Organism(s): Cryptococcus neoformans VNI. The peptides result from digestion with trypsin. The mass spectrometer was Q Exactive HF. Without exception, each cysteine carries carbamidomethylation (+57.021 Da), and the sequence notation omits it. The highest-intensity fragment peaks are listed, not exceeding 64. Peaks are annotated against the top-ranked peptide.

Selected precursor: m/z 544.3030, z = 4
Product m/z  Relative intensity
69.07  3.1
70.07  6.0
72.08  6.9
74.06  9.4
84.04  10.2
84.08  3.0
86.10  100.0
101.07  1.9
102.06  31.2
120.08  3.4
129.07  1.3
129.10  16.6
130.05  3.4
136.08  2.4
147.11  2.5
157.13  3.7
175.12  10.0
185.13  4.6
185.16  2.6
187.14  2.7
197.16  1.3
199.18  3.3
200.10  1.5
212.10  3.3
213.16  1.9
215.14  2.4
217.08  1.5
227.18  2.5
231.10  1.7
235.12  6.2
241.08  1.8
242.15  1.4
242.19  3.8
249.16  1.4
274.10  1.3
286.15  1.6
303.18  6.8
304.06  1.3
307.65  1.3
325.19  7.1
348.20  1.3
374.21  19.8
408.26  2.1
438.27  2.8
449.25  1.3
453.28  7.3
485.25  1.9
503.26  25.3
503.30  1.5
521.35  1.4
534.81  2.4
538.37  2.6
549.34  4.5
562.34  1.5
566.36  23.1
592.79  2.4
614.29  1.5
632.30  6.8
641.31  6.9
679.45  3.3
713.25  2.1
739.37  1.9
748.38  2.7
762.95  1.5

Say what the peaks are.
175.12 = y(1); 303.18 = y(2); 374.21 = y(3); 503.26 = y(4); 632.30 = y(5); 592.79 = y(11)^2; 641.31 = y(12)^2; 748.38 = y(14)^2; 242.19 = b(2); 453.28 = b(4); 566.36 = b(5); 679.45 = b(6); 286.15 = y(2)-NH3; 485.25 = y(4)-H2O; 614.29 = y(5)-H2O; 307.65 = y(5)-H2O^2; 739.37 = y(14)-H2O^2; 549.34 = b(5)-NH3; 762.95 = b(15)-H2O^2; 538.37 = a(5); 187.14 = int. LT-CO; 199.18 = int. LI-CO; 200.10 = int. AQ; 212.10 = int. PN; 215.14 = int. LT; 227.18 = int. LI; 231.10 = int. TE; 235.12 = int. PH; 325.19 = int. IPN; 348.20 = int. PHI; 438.27 = int. IPNL; 449.25 = int. LTPH; 70.07 = Imm-P; 74.06 = Imm-T; 84.04 = Imm-E-H2O; 84.08 = Imm-K-NH3; 86.10 = Imm-L/I; 101.07 = Imm-Q; 102.06 = Imm-E

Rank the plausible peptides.
KIPNLILTPHIGGSTEEAQR, 99%

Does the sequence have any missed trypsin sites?
It contains 1, located after K1.

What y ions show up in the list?
y1, y2, y3, y4, y5, y11, y12 and y14.

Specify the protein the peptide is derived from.
2-oxoglutarate reductase (CNAG_00774, J9VML7), residues 377 to 396.